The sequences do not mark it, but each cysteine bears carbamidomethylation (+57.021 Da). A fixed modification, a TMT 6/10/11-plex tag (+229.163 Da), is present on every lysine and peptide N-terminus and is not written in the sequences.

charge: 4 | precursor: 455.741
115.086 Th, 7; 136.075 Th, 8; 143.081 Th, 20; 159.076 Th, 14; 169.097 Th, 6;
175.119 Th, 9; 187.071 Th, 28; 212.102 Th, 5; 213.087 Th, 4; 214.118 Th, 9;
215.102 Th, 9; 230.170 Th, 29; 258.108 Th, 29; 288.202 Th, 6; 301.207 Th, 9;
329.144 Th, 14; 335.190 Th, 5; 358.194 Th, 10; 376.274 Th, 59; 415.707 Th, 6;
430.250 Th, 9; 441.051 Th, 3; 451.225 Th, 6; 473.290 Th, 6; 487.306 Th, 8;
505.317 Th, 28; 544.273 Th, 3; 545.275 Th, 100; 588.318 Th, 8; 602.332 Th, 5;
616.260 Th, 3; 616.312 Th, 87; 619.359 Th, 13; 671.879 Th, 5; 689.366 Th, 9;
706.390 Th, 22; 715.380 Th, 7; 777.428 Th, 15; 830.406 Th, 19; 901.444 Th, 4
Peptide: AEDAVDAAAASNEK (confidence 99%)
Elemental formula: C70[13C]8H128N18[15N]2O29; Monoisotopic mass: 1818.9365 Da; Intensity explained: 87%; Backbone bonds with an ion: 12 of 13; Protein match: Fungal lipase-type domain-containing protein (CHLRE_09g390615v5, A0A2K3DE56); Protein positions: 405-418; Precursor neutral mass: 1818.935 Da; Stretches of unproven order: none
Fragment ions: 115.086 (AA-CO internal), 143.081 (AA internal), 159.076 (AS internal), 187.071 (DA internal), 214.118 (AAA internal), 215.102 (VD internal), 230.170 (tag ion), 258.108 (DAA internal), 301.207 (b1), 329.144 (DAAA internal), 376.274 (y1), 430.250 (b2), 487.306 (y2-H2O), 505.317 (y2), 545.275 (b3), 588.318 (a4), 602.332 (y3-NH3), 616.312 (b4), 619.359 (y3), 689.366 (y4-NH3), 706.390 (y4), 715.380 (b5), 777.428 (y5), 830.406 (b6), 901.444 (b7)

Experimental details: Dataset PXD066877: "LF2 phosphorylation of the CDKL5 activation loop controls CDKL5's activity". The sample was taken from Chlamydomonas reinhardtii. Recorded for this sample: method: TMT 6-plex, Q Exactive Plus. Enzyme: trypsin. Which fragmentation method? HCD.